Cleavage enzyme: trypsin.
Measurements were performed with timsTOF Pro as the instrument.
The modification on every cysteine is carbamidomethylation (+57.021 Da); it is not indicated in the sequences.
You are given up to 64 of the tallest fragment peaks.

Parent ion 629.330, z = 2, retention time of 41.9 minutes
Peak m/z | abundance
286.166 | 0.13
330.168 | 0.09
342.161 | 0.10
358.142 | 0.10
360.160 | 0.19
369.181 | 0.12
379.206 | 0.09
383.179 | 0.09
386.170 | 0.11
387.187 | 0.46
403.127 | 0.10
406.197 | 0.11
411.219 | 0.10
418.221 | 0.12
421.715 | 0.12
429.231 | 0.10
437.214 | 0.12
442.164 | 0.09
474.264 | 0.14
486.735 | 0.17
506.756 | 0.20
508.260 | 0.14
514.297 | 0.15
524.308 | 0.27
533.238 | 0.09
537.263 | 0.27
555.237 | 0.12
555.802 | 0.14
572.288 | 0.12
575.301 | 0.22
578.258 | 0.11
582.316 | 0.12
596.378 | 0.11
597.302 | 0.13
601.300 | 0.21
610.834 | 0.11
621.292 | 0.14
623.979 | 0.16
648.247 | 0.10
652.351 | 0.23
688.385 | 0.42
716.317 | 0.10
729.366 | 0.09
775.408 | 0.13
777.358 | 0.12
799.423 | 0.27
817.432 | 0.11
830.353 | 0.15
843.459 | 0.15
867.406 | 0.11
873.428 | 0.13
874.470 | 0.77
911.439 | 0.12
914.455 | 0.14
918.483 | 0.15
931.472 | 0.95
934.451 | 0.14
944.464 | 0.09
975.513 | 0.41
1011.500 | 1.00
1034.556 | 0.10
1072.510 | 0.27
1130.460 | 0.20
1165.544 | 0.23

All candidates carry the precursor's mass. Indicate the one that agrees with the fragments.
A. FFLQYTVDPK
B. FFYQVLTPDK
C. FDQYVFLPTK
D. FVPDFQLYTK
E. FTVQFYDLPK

D, peptide FVPDFQLYTK.

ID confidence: 0.99
Explained peaks: 411.219 [y3]; 524.308 [y4]; 652.351 [y5]; 799.423 [y6]; 914.455 [y7]; 1011.500 [y8]; 555.802 [y9++]